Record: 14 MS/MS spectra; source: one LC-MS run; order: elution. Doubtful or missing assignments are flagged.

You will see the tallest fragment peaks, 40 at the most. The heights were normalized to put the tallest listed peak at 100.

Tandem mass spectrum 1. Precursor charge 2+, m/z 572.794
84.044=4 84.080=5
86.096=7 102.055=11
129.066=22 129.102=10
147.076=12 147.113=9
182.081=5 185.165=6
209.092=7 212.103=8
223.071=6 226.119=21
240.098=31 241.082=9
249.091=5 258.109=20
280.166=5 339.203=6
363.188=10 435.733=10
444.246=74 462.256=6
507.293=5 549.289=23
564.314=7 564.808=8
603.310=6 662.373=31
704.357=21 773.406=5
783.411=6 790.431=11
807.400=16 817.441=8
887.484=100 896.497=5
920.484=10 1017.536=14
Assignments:
imm E-H2O 84.044
imm K-NH3 84.080
imm L/I 86.096
a1 102.055
y1-H2O 129.102
y1 147.113
int(QP) 226.119
b2-H2O 240.098
b2-NH3 241.082
b2 258.109
int(PQL) 339.203
y3 363.188
y8-NH3++ 435.733
y8++ 444.246
y4 462.256
y5 549.289
y6 662.373
y7-NH3 773.406
y7 790.431
y8 887.484
ID: EQPQLSVSEK
Estimated confidence: almost certain
Chemical formula: C48H81N13O19

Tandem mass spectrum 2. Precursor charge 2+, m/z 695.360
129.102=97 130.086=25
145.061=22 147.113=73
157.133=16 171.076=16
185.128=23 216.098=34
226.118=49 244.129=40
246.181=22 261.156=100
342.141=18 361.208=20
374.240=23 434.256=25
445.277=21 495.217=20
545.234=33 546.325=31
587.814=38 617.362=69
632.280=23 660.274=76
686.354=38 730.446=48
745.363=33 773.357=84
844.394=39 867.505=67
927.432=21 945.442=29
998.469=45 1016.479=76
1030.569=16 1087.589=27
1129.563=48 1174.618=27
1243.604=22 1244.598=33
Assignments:
y1-H2O 129.102
y1-NH3 130.086
b2 145.061
y1 147.113
int(IA-CO) 157.133
int(IA) 185.128
b3 216.098
y2-NH3 244.129
y2 261.156
b5-H2O 342.141
y3 374.240
y8++ 434.256
y4 445.277
y5 546.325
y11++ 587.814
y6 617.362
a7 632.280
b7 660.274
precursor-H2O++ 686.354
y7 730.446
a8 745.363
b8 773.357
b9 844.394
y8 867.505
b10-H2O 927.432
b10 945.442
b11-H2O 998.469
b11 1016.479
y9 1030.569
y10 1087.589
b12 1129.563
y11 1174.618
b13 1243.604
b13 M+1 1244.598
ID: SGASGYHIATALNK
Estimated confidence: almost certain
Chemical formula: C60H96N18O20

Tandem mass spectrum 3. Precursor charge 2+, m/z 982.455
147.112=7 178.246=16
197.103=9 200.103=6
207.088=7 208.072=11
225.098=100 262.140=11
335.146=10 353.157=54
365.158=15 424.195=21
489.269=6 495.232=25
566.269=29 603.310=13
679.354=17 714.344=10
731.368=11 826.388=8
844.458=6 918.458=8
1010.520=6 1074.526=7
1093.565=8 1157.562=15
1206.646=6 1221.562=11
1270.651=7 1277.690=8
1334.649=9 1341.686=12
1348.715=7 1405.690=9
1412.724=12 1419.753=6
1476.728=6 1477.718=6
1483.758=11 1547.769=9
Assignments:
y1 147.112
a2 197.103
int(QA) 200.103
b2-H2O 207.088
b2 225.098
y2 262.140
b3-H2O 335.146
b3 353.157
b4 424.195
y4 489.269
b5 495.232
b6 566.269
y5 603.310
b7 679.354
y6-NH3 714.344
y6 731.368
b8 826.388
y7 844.458
y10-CH4SO 1221.562
y11-CH4SO 1334.649
y12-CH4SO 1405.690
y13-CH4SO 1476.728
ID: SHQAAAIM[Oxidation]M[Dioxidation]MIQNNLDK
Estimated confidence: about even
Could also be: SHQAAAIM[Oxidation]MM[Dioxidation]IQNNLDK (about even)
The fragments leave the site open.

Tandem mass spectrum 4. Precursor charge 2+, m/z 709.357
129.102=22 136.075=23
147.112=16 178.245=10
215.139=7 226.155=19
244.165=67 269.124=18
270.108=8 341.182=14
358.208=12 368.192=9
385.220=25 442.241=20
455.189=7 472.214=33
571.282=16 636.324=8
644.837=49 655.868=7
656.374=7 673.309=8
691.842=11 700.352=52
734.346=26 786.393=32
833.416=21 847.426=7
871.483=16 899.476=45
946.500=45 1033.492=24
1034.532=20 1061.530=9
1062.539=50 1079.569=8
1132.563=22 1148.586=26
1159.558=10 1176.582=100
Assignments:
imm Y 136.075
b2-NH3 269.124
y3-NH3 368.192
y3 385.220
b4-NH3 455.189
b4 472.214
y5 571.282
y11-NH3++ 636.324
y11++ 644.837
precursor-H2O++ 700.352
y6 734.346
y7 833.416
b7 847.426
y8 946.500
b9 1033.492
y9 1061.530
y10 1132.563
ID: ERADIVYGEID[Dehydrated]R
Estimated confidence: more likely than not

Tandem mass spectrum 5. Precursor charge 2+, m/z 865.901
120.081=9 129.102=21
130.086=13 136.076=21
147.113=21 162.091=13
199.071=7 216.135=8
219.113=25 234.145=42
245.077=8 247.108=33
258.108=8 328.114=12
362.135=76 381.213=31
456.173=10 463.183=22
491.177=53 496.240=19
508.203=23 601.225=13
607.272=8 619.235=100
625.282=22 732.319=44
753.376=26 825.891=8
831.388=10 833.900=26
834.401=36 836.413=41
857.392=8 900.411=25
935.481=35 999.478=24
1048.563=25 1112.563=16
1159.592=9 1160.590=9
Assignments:
imm F 120.081
y1-H2O 129.102
y1-NH3 130.086
imm Y 136.076
y1 147.113
a1 162.091
y2-H2O 216.135
a2 219.113
y2 234.145
int(DE) 245.077
b2 247.108
int(EQ) 258.108
b3 362.135
y3 381.213
a4 463.183
b4 491.177
y4 496.240
b5-H2O 601.225
y5-H2O 607.272
b5 619.235
y5 625.282
b6 732.319
y6 753.376
b7 831.388
precursor-CH4SO++ 833.900
precursor-CH4SO++ M+1 834.401
y7-CH4SO 836.413
precursor-NH3++ 857.392
y7 900.411
y8-CH4SO 935.481
y8 999.478
y9-CH4SO 1048.563
y9 1112.563
ID: [Delta:H(2)C(2)]-YGDEQLVM[Oxidation]KEDFSK
Estimated confidence: highly likely

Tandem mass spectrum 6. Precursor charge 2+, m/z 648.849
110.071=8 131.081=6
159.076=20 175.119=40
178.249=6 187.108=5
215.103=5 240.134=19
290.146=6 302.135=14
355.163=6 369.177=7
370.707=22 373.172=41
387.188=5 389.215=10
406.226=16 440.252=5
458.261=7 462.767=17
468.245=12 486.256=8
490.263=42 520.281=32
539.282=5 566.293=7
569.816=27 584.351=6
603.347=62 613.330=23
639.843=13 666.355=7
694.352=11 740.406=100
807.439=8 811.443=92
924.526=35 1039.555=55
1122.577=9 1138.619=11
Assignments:
imm H 110.071
a2 131.081
b2 159.076
y1 175.119
int(SV) 187.108
int(VD) 215.103
b3-H2O 240.134
y2 290.146
int(SVD) 302.135
b4-H2O 355.163
y6++ 370.707
b4 373.172
y3 389.215
y7++ 406.226
a5 458.261
y8++ 462.767
b5-H2O 468.245
b5 486.256
y4 490.263
y9++ 520.281
b6-H2O 539.282
y10++ 569.816
y5 603.347
y11++ 613.330
precursor-H2O++ 639.843
a7 666.355
b7 694.352
y6 740.406
b8 807.439
y7 811.443
y8 924.526
y9 1039.555
b11 1122.577
y10 1138.619
ID: ASVDLAHLTVDR
Estimated confidence: almost certain
Chemical formula: C55H93N17O19

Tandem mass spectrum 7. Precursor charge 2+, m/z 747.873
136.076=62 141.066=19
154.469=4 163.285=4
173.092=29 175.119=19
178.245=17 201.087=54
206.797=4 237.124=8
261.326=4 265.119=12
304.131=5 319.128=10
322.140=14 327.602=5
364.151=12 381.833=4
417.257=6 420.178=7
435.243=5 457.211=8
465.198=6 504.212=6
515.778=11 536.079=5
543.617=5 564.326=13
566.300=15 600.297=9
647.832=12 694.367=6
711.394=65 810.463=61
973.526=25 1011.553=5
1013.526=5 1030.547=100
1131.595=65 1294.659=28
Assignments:
imm Y 136.076
a2 173.092
y1 175.119
b2 201.087
int(YT-CO) 237.124
int(YT) 265.119
int(YTG-H2O) 304.131
int(YTG) 322.140
b3 364.151
y3 417.257
b4 465.198
b5-H2O 504.212
y8++ 515.778
y4 564.326
y9++ 566.300
y10++ 647.832
y5-NH3 694.367
y5 711.394
y6 810.463
y7 973.526
y8-NH3 1013.526
y8 1030.547
y9 1131.595
y10 1294.659
ID: GE[Methyl]YTGYVFFNKR
Estimated confidence: highly likely
Chemical formula: C71H99N17O19

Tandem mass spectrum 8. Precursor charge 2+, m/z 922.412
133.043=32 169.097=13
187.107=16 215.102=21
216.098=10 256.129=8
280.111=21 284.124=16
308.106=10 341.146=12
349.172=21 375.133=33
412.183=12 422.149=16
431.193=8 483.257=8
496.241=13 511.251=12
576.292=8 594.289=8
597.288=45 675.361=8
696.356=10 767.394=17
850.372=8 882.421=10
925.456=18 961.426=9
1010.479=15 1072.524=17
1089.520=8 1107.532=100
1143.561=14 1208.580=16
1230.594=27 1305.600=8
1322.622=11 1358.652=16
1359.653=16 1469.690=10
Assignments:
imm C(cam) 133.043
a2 187.107
b2 215.102
int(NT) 216.098
int(TPG) 256.129
int(C[Carbamidomethyl]F-CO) 280.111
int(C[Carbamidomethyl]F) 308.106
int(PGAD) 341.146
y3 349.172
b3 375.133
int(PGADA) 412.183
int(C[Carbamidomethyl]FN) 422.149
y4 496.241
int(PGADAV) 511.251
y5 597.288
y6 696.356
y7 767.394
y8 882.421
y10 1010.479
y11-H2O 1089.520
y11 1107.532
y12 1208.580
y13-NH3 1305.600
y13 1322.622
y14 1469.690
ID: AE[Methyl]C[Carbamidomethyl]FNTPGADAVTFSDK
Estimated confidence: highly likely
Chemical formula: C79H118N20O29S

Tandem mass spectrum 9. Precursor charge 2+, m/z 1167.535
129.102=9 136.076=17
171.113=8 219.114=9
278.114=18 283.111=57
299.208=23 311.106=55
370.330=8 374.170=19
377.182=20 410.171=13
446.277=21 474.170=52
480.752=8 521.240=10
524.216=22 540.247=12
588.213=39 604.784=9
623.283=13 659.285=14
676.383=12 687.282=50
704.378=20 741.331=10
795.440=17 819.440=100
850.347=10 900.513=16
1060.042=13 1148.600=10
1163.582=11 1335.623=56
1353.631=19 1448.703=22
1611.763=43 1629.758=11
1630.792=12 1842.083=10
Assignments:
y1-H2O 129.102
imm Y 136.076
a2 283.111
b2 311.106
int(EPF) 374.170
int(YNV) 377.182
b3-CH4SO 410.171
b3 474.170
int(PFEF) 521.240
b4-CH4SO 524.216
int(YYNV) 540.247
b4 588.213
b5-CH4SO 623.283
a5 659.285
b5 687.282
y6 795.440
b6 850.347
ID: M[Oxidation]YYNVYIDDNTEPFEFKK picked at isotope +2
Estimated confidence: more likely than not

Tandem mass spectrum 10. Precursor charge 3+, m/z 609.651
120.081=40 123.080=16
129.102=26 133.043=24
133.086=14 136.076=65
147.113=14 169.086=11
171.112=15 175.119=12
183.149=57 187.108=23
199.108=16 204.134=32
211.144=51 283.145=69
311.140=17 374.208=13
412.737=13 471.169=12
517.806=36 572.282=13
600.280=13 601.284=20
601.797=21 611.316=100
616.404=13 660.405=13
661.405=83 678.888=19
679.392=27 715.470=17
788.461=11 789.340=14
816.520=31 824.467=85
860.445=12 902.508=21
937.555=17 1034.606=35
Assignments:
imm F 120.081
y1-H2O 129.102
imm C(cam) 133.043
imm Y 136.076
y1 147.113
y2-NH3 187.108
y2 204.134
a2 283.145
b2 311.140
b3 471.169
y5 616.404
y12++ 678.888
y12++ M+1 679.392
y6 715.470
y7 816.520
ID: FYC[Carbamidomethyl]PTDNITVK[Carboxymethyl]LIGK
Estimated confidence: more likely than not

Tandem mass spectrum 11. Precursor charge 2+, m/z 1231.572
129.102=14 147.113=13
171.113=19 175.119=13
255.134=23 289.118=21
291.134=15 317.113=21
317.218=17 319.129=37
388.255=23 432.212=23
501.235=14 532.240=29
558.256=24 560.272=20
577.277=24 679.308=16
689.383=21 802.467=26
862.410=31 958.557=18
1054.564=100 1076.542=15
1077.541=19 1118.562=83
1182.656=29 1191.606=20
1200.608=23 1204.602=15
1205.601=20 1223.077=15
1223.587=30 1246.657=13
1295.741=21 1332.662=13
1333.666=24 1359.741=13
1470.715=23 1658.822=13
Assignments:
y1 175.119
b2 255.134
b4 532.240
y4 577.277
b5 679.308
y7 862.410
y9 1076.542
y9 M+1 1077.541
y10 1204.602
y10 M+1 1205.601
y11 1332.662
ID: [Delta:H(2)C(2)]-IDYNFAGDAHQQTIAVDELC[Carbamidomethyl]R
Estimated confidence: about even

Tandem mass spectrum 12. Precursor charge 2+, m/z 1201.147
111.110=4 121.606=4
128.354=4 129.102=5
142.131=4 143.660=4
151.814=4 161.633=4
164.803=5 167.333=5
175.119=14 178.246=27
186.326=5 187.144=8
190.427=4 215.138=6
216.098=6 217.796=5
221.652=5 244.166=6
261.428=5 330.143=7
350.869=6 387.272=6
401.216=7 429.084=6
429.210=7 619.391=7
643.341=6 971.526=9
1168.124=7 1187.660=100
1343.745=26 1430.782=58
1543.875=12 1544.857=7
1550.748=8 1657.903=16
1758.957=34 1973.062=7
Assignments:
y1 175.119
a2 187.144
b2 215.138
int(SQ) 216.098
int(SQN) 330.143
y3 387.272
int(SQNV) 429.210
b6 643.341
b9 971.526
y10 1187.660
y12 1343.745
y13 1430.782
y14 1543.875
y15 1657.903
y16 1758.957
ID: TLSQNVTNISGVPSWMLSVLVR
Estimated confidence: highly likely
Chemical formula: C106H177N29O32S

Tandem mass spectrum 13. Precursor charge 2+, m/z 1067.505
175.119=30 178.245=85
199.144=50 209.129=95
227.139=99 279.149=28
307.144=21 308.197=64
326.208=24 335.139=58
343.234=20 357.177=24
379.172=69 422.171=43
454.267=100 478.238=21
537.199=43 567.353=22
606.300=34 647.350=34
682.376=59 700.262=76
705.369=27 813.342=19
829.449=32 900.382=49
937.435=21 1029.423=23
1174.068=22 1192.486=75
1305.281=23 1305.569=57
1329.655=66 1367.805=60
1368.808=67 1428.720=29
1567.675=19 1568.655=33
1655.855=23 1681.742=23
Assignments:
a2 199.144
b2-H2O 209.129
b2 227.139
b3-H2O 308.197
b3 326.208
int(QLD) 357.177
y3 422.171
b4 454.267
y4 537.199
b5 567.353
b6 682.376
y5 700.262
y6 813.342
b7 829.449
y7 900.382
y8 1029.423
y9 1192.486
y10 1305.569
y12 1567.675
ID: [Delta:H(2)C(2)]-ISVQLDFIYESLYDC[Carbamidomethyl]DK
Estimated confidence: highly likely

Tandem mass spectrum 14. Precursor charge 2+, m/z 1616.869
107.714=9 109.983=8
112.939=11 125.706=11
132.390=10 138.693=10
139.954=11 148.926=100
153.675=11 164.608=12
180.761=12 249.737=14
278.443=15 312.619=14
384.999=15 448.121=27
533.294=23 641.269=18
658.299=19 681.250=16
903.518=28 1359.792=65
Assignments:
y5 533.294
b6-NH3 641.269
b6 658.299
y9 903.518
y13 1359.792
ID: GNQLNMIGGTLNSLSGTLTPLFVGSLIGEVTK picked at isotope +1
Estimated confidence: about even

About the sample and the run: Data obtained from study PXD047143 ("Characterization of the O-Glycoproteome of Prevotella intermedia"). The analysed material came from Prevotella intermedia ATCC 25611 = DSM 20706. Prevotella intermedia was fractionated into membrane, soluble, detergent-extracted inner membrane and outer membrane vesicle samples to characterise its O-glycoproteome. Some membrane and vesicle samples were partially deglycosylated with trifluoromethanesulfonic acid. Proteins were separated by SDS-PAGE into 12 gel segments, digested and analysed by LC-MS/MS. Digestion enzyme: trypsin. Instrument of acquisition: Orbitrap Fusion Lumos.